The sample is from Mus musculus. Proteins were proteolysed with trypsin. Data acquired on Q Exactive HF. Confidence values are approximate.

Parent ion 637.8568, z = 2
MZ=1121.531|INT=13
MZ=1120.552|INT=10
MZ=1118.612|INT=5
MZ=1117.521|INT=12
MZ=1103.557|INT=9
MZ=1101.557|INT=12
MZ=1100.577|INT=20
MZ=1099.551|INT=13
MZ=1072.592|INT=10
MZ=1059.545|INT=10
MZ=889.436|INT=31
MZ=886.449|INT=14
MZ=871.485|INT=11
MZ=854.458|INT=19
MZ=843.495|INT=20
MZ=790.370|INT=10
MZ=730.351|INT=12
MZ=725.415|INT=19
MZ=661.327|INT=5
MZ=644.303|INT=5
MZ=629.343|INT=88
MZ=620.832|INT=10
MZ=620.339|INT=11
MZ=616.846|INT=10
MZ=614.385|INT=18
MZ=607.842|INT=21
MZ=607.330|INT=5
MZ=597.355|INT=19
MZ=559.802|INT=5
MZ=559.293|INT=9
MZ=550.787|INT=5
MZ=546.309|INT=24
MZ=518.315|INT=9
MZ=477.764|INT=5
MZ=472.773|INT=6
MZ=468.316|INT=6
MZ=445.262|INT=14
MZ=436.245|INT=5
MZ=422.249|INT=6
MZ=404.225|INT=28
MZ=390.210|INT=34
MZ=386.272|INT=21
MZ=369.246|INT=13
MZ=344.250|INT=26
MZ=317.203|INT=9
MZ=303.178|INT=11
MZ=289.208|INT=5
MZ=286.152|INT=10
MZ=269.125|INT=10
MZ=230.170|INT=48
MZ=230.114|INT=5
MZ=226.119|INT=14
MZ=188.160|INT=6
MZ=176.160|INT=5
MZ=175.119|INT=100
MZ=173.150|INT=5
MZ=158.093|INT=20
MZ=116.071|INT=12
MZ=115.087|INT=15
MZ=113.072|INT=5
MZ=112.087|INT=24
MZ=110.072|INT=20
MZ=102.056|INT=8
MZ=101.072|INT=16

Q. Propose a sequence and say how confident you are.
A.
1) (+229.16)-RVEQETQR 0.99

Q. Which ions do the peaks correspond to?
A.
y1 175.119
y2 303.178
y3 404.225
y5 661.327
y6 790.370
y7 889.436
b1 386.272
b3 614.385
b5 871.485
b5(2+) 436.245
y1-NH3 158.093
y2-NH3 286.152
y5-NH3 644.303
b2-NH3 468.316
b3-NH3 597.355
b4-NH3 725.415
b5-NH3 854.458
b6-H2O(2+) 477.764
a5 843.495
precursor-NH3(2+) 629.343
internal TQ 230.114
imm(Q) 101.072
imm(E) 102.056
imm(R-NH3) 112.087
intact tag 230.170
Probably co-isolated: (+229.16)-SQTPQDTNR (2+, m/z 638.33): y3 390.210, b2 445.262, b3 546.309, y6 730.351, b6 886.449